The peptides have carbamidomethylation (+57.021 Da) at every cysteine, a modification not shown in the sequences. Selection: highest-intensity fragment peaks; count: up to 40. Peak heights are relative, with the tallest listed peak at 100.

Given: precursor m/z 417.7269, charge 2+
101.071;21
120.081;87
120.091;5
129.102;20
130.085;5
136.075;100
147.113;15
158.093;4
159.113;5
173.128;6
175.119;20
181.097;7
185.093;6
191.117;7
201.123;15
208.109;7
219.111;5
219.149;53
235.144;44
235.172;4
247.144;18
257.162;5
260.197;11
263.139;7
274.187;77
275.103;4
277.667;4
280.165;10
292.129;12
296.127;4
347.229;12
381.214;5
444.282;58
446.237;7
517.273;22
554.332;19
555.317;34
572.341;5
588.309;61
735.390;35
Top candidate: VFAAGDVR (confident)
Formula: C37H59N11O11; Theoretical neutral mass: 833.4396 Da; Intensity explained: 43%; Backbone bonds with an ion: 5 of 7; Species: Cupriavidus metallidurans; Order not fixed by the main ion series: V1-F2, A4-G5
Explained peaks:
120.08 immonium F
158.09 y1-NH3
175.12 y1
191.12 internal-FA-CO
219.11 internal-FA
219.15 a2
247.14 b2
257.16 y2-NH3
274.19 y2
446.24 b5
517.27 y5
588.31 y6

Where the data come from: The sample was taken from Cupriavidus metallidurans CH34. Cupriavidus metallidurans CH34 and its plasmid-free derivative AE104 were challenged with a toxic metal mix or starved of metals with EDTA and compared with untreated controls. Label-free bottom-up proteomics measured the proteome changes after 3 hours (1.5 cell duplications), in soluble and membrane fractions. Experimental condition: medium: Tris-buffered mineral salt medium with sodium gluconate. Proteins were subjected to digestion with trypsin. Acquisition: HCD on Orbitrap Exploris 480.